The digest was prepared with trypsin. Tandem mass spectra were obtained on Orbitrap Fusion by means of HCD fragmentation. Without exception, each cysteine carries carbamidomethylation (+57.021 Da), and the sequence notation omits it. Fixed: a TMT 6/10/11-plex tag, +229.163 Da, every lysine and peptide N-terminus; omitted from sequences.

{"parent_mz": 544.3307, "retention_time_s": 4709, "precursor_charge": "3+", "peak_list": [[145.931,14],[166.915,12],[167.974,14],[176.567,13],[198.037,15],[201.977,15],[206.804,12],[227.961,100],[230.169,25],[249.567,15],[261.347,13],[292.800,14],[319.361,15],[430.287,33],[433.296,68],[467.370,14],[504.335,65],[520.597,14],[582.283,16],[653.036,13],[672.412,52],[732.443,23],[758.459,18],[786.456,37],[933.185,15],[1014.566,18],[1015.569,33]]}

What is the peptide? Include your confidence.
LSIENLDLAGK
Est. probability: 0.99

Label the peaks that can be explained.
* 230.169 = whole tag
* 430.287 = b2
* 433.296 = y2
* 504.335 = y3
* 672.412 = b4
* 732.443 = y5
* 758.459 = a5
* 786.456 = b5
* 1014.566 = b7

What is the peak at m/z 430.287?
You are looking at b2 at m/z 430.287, which corresponds to the first 2 residues (LS), charge 1+.

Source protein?
Phosphoglycerate kinase (Pgk, Q01604), residues 6 to 16.

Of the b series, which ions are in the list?
b2, b4, b5 and b7.